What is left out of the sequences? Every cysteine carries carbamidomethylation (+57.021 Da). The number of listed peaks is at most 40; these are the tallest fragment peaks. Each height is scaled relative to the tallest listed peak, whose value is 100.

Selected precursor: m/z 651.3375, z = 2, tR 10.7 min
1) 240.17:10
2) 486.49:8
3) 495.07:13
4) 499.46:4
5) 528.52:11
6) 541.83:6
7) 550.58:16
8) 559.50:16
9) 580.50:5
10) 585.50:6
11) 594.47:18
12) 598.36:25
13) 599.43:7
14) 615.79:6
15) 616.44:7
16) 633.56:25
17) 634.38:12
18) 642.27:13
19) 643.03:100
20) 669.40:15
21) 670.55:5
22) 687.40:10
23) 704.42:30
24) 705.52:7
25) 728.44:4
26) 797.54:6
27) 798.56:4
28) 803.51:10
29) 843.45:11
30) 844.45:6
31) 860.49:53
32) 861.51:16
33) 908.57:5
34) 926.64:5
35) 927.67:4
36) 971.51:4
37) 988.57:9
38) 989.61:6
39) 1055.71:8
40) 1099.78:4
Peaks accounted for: 704.42 -> y7, 803.51 -> y8, 860.49 -> y9, 988.57 -> y10, 495.07 -> y10^2, 559.50 -> y11^2, 499.46 -> b5, 598.36 -> b6, 669.40 -> b7, 797.54 -> b8, 926.64 -> b9, 1055.71 -> b10, 528.52 -> b10^2, 585.50 -> b12^2, 687.40 -> y7-17, 843.45 -> y9-17, 971.51 -> y10-17, 550.58 -> y11-18^2, 580.50 -> b6-18, 908.57 -> b9-18, 642.27 -> parent-18^2, 599.43 -> b6 M+1, 670.55 -> b7 M+1, 705.52 -> y7 M+1, 844.45 -> y9-17 M+1, 861.51 -> y9 M+1, 989.61 -> y10 M+1
Ranking: {"ALEKGVAKEEGGN": "99%"}
Elemental formula: C54H92N16O21 | Share of listed intensity explained: 61% | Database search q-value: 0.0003 | Order not shown by the fragments: A1-L2

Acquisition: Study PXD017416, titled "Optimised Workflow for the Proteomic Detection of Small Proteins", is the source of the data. The sample material stems from Bacillus subtilis subsp. subtilis str. 168. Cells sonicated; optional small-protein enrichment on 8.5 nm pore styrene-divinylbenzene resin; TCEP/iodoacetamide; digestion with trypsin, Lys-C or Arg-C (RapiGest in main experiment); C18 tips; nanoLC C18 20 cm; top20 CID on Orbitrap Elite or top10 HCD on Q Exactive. The sample: strain: 168 trp+; material: cells (intracellular proteins); extract: Arg-C digest; method: LTQ Orbitrap Elite, CID. The proteins underwent trypsin digestion. Fragmentation was done with CID. The fragment scans are low resolution (about ±0.5 m/z).